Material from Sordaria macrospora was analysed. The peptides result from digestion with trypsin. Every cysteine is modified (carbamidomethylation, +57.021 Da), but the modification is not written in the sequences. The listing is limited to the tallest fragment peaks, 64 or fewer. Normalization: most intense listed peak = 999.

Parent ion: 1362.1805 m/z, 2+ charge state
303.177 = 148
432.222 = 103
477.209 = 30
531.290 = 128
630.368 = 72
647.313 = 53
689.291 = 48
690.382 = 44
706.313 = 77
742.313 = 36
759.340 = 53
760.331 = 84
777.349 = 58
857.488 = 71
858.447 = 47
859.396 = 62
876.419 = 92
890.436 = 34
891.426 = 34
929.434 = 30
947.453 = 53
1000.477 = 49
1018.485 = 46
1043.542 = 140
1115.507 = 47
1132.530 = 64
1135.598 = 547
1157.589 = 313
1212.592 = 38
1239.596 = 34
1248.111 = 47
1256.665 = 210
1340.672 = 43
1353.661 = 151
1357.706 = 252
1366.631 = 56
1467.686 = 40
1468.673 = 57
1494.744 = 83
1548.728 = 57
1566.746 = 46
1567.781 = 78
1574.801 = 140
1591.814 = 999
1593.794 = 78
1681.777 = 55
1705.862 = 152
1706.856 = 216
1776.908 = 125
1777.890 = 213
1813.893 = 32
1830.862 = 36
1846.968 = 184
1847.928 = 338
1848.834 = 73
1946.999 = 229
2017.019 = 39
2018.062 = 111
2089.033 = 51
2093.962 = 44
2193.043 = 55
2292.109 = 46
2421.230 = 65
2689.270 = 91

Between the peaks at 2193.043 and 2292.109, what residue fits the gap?
Observed 99.066, residue mass 99.068, matched to valine (V).

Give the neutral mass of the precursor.
First m/z − 1.00728, then × 2: 2722.346 Da.

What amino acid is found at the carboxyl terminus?
Arginine, written R.

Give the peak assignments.
303.177 → y2+
432.222 → y3+
531.290 → y4+
630.368 → y5+
689.291 → b7-NH3+
706.313 → b7+
759.340 → b8-H2O+
760.331 → b8-NH3+
777.349 → b8+
857.488 → y7+
859.396 → b9-NH3+
876.419 → b9+
929.434 → b10-H2O+
947.453 → b10+
1000.477 → b11-H2O+
1018.485 → b11+
1043.542 → y9+
1115.507 → b12-NH3+
1132.530 → b12+
1157.589 → y10+
1256.665 → y11+
1340.672 → y12-NH3+
1353.661 → parent-NH3++
1357.706 → y12+
1366.631 → b14+
1467.686 → b15+
1494.744 → y13+
1548.728 → b16-H2O+
1566.746 → b16+
1574.801 → y14-NH3+
1591.814 → y14+
1705.862 → y15+
1706.856 → y15+ M+1
1776.908 → y16+
1847.928 → y17+
1848.834 → b19-H2O+
1946.999 → y18+
2018.062 → y19+
2093.962 → b21+
2193.043 → b22+
2292.109 → b23+

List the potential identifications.
TQAGYNAAVAANPHTVNGENIVVEQR
Est. probability: 99%
Close rivals: n/a

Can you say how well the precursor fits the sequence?
The theoretical value, m/z 1362.1784, yields a relative error of +1.5 ppm.